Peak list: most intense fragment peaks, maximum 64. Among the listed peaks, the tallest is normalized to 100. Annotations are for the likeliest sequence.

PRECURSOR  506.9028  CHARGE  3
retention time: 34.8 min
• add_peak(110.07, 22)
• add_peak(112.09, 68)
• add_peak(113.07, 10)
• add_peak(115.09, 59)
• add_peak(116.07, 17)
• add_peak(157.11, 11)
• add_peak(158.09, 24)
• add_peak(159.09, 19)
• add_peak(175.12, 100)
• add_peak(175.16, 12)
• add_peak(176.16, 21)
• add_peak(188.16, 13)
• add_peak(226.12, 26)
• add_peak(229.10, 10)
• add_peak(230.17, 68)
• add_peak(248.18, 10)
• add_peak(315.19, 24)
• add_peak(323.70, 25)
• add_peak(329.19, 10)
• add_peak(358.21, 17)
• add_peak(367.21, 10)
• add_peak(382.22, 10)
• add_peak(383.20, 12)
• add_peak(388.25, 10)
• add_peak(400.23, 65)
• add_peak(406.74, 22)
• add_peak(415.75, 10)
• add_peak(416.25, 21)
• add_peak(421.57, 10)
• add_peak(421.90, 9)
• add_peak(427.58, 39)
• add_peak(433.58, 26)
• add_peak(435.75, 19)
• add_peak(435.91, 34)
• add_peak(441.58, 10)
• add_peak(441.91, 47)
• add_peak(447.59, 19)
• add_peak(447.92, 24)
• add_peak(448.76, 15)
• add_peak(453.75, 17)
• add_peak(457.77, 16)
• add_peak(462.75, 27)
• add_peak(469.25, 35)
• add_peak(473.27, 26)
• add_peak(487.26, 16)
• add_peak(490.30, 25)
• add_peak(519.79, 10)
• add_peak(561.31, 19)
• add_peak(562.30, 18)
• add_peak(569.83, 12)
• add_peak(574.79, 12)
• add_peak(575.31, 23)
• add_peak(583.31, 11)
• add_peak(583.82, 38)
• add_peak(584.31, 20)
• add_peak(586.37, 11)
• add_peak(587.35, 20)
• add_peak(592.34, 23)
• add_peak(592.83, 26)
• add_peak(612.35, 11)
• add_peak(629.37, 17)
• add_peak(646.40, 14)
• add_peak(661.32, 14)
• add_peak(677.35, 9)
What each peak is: imm(R-17) at 112.09 | y1-18 at 157.11 | y1-17 at 158.09 | imm(W) at 159.09 | y1 at 175.12 | whole tag at 230.17 | b3^2 at 315.19 | y3-18 at 382.22 | y3-17 at 383.20 | a1 at 388.25 | y3 at 400.23 | b1 at 416.25 | y4-98 at 469.25 | b2 at 473.27 | b3-17 at 612.35 | b3 at 629.37
Rank 1: (tmt)-WGRS(ph)RS(ph)PQR
How sure: 99%
PTMs: a TMT 6/10/11-plex tag on the N-terminus, phosphorylation on S4 and phosphorylation on S6
Calculated mass: 1517.6857 Da
Precursor mass error: +0.6 ppm
Intensity explained: 36%
Cleavages seen: 5 of 8
Precursor neutral mass: 1517.687 Da

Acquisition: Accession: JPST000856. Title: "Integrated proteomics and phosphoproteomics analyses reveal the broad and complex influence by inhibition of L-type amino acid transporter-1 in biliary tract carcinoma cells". The origin of the sample is Homo sapiens. Conditions of this sample: strain: KKU-100; material: biliary tract cancer cells; extract: IMAC phosphopeptide enrichment. The protease used was trypsin. Measured on Q Exactive.